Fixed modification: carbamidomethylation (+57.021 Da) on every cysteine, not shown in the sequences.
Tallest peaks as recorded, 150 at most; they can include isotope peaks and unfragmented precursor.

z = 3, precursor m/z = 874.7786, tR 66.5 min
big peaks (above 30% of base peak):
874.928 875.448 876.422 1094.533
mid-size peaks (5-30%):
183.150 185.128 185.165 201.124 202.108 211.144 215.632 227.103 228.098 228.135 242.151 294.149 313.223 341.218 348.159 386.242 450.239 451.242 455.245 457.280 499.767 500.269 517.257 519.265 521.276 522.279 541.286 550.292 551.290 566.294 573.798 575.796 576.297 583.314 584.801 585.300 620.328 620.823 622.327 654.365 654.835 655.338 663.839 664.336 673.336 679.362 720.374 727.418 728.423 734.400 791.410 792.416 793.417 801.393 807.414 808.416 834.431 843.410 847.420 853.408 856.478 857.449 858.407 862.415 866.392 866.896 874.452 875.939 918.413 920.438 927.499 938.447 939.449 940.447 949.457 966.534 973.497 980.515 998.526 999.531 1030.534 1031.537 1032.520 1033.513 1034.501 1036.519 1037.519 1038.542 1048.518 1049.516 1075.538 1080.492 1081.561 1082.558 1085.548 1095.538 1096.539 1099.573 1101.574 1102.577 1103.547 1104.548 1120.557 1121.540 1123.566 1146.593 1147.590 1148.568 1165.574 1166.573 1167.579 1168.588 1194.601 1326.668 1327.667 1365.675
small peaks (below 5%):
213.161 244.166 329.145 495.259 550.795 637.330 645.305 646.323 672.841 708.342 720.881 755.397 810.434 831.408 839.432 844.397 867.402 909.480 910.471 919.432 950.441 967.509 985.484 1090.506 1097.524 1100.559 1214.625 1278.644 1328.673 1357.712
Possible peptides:
- LAGVGNAATTAATSASLAGVM[+15.9949]GNVAGVM[+15.9949]K (confidence 0.99)
Mods: oxidation on M21 and oxidation on M28 | Explained intensity: 42% | Bond coverage: 20 of 28 | From protein: Similar to chromatin modifying protein 2B (Esi_0024_0101, D8LJ70) | Position in protein: 81-109 | Protein's organism: Ectocarpus siliculosus | Precursor neutral mass: 2621.314 Da | Stretches of unproven order: L1-A2, G5-A7, T10-A11, S14-A15, N23-V24, G26-V27, M28-K29
Peaks accounted for: 185.13: b2, 228.14: int. AGV, 242.15: b3, 294.15: y2, 313.22: a4, 341.22: b4, 386.24: y4-CH4SO, 450.24: y4, 451.24: y4 isotope, 457.28: y5-CH4SO, 495.26: b6-NH3, 519.27: y10++, 521.28: y5, 522.28: y5 isotope, 566.29: b7-NH3, 583.31: b7, 637.33: b8-NH3, 654.37: b8, 734.40: y7, 755.40: b9, 791.41: y8, 792.42: y8 isotope, 793.42: y8 2nd isotope, 839.43: b10-NH3, 874.45: y9-CH4SO, 909.48: b11-H2O, 910.47: b11-NH3, 927.50: b11, 938.45: y9, 939.45: y9 isotope, 940.45: y9 2nd isotope, 980.52: b12-H2O, 998.53: b12, 999.53: b12 isotope, 1030.53: y11-CH4SO, 1031.54: y11-CH4SO isotope, 1037.52: y10, 1081.56: b13-H2O, 1082.56: b13-H2O isotope, 1094.53: y11, 1095.54: y11 isotope, 1096.54: y11 2nd isotope, 1099.57: b13, 1101.57: y12-CH4SO, 1102.58: y12-CH4SO isotope, 1104.55: y24-NH3++, 1165.57: y12, 1166.57: y12 isotope, 1167.58: y12 2nd isotope, 1168.59: y12 3rd isotope, 1278.64: y13, 1326.67: b16-H2O, 1327.67: b16-H2O isotope, 1328.67: b16-H2O 2nd isotope, 1365.68: y14

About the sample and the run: organism=Ectocarpus siliculosus. Experimental condition: strain: Ec32; material: histones from isolated nuclei; extract: acid-extracted histones, SDS-PAGE gel band, protease digest. The digestion used trypsin. Note that the data were acquired on Q Exactive HF-X with HCD fragmentation.